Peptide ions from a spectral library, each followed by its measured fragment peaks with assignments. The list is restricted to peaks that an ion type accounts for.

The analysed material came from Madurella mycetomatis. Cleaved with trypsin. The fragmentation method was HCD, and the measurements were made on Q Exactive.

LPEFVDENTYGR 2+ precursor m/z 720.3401
peak 175.119 256 "y1"
peak 183.149 203 "a2"
peak 199.108 587 "internal PE-CO"
peak 211.143 303 "b2"
peak 216.097 67 "internal NT"
peak 227.102 999 "internal PE"
peak 232.141 136 "y2"
peak 245.076 91 "internal DE"
peak 249.123 136 "internal EF-CO"
peak 277.117 83 "internal EF"
peak 322.176 70 "b3-H2O"
peak 340.188 151 "b3"
peak 374.171 489 "internal PEF"
peak 378.177 152 "y3-NH3"
peak 395.204 122 "y3"
peak 496.253 138 "y4"
peak 588.269 99 "internal PEFVD"
peak 610.296 377 "y5"
peak 722.307 158 "y6-NH3"
peak 739.339 708 "y6"
peak 837.336 116 "y7-NH3"
peak 854.363 923 "y7"
peak 953.434 637 "y8"
peak 1100.506 920 "y9"
peak 1211.535 117 "y10-H2O"
peak 1212.535 135 "y10-H2O+i"
peak 1229.544 707 "y10"
peak 1326.602 192 "y11"
Confidence: near certain

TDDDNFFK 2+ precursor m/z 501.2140
peak 147.113 685 "y1"
peak 189.087 627 "a2"
peak 199.072 133 "b2-H2O"
peak 217.081 341 "b2"
peak 276.170 123 "y2-H2O"
peak 294.181 999 "y2"
peak 345.104 793 "internal DDN"
peak 346.089 222 "internal DDD"
peak 377.145 149 "internal DNF"
peak 441.249 271 "y3"
peak 460.129 342 "internal DDDN"
peak 492.172 245 "internal DDNF"
peak 555.292 216 "y4"
peak 670.318 243 "y5"
peak 785.347 343 "y6"
peak 900.371 307 "y7"
Confidence: near certain

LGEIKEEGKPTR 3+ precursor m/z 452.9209
peak 143.118 73 "a2"
peak 158.092 34 "y1-NH3"
peak 159.077 103 "internal GE-CO"
peak 171.113 156 "b2"
peak 175.119 285 "y1"
peak 186.124 106 "internal GK"
peak 187.071 176 "internal GE"
peak 187.113 77 "y3²⁺"
peak 199.107 41 "internal PT"
peak 242.186 105 "internal IK"
peak 259.140 47 "y2-NH3"
peak 276.166 89 "y2"
peak 300.155 92 "b3"
peak 355.208 50 "y3-H2O"
peak 356.193 134 "y3-NH3"
peak 369.176 25 "internal KEE-H2O"
peak 371.229 48 "internal EIK"
peak 373.219 889 "y3"
peak 387.188 37 "internal KEE"
peak 399.710 47 "y7-H2O²⁺"
peak 408.715 27 "y7²⁺"
peak 415.226 52 "y11³⁺"
peak 444.209 30 "internal KEEG"
peak 463.755 27 "y8-H2O²⁺"
peak 464.249 97 "y8-NH3²⁺"
peak 472.761 307 "y8²⁺"
peak 501.317 68 "y4"
peak 529.304 156 "y9²⁺"
peak 541.310 32 "y5-NH3"
peak 558.338 507 "y5"
peak 584.820 55 "y10-H2O²⁺"
peak 613.330 46 "y11-H2O²⁺"
peak 622.335 255 "y11²⁺"
peak 669.369 85 "y6-H2O"
peak 687.379 582 "y6"
peak 798.413 132 "y7-H2O"
peak 816.421 999 "y7"
peak 926.507 25 "y8-H2O"
peak 927.497 36 "y8-NH3"
peak 944.515 413 "y8"
peak 1057.596 70 "y9"
Confidence: near certain

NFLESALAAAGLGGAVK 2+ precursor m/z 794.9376
peak 147.113 147 "y1"
peak 186.086 116 "internal GGA"
peak 234.123 999 "a2"
peak 243.133 99 "internal LE"
peak 246.181 173 "y2"
peak 262.118 443 "b2"
peak 374.238 171 "y4"
peak 375.202 544 "b3"
peak 431.261 440 "y5"
peak 544.344 238 "y6"
peak 601.367 459 "y7"
peak 672.404 279 "y8"
peak 743.437 502 "y9"
peak 814.472 367 "y10"
peak 927.558 203 "y11"
peak 1085.620 176 "y13"
peak 1214.679 182 "y14"
Confidence: near certain